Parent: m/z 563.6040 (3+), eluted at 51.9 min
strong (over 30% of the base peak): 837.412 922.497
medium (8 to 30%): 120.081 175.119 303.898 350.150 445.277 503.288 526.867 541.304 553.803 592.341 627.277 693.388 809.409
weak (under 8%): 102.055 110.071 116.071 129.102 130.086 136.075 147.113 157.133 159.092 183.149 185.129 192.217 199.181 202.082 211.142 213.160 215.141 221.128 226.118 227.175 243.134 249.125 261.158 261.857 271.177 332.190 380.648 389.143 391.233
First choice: IAWSDM(ox)FETFLANK 0.99
Modified residues: oxidation on M6 | Calculated monoisotopic mass: 1687.7916 Da | Error: -0.8 ppm | Intensity explained: 20% | Bond coverage: 7 of 13 | Source protein: 2-oxoglutarate dehydrogenase, mitochondrial (PPAR00522_LOCUS21743, A0A7S0YTI5) | Protein positions: 241-254 | Measured neutral mass: 1687.790 Da
Peak annotations: 147.113 y1; 261.158 y2; 332.190 y3; 445.277 y4; 592.341 y5; 693.388 y6; 185.129 b2; 129.102 y1-H2O; 130.086 y1-NH3; 157.133 a2; 102.055 Imm-E; 120.081 Imm-F; 159.092 Imm-W

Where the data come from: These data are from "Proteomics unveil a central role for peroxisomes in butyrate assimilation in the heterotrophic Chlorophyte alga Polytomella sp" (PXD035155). Species of origin: Polytomella sp. SAG 198.80. The sample: strain: SAG 198.80; material: cells; medium: HAP medium with acetate (1 gC/L); time: exponential growth phase. The proteins had been digested by trypsin. Acquisition instrument: Q Exactive HF.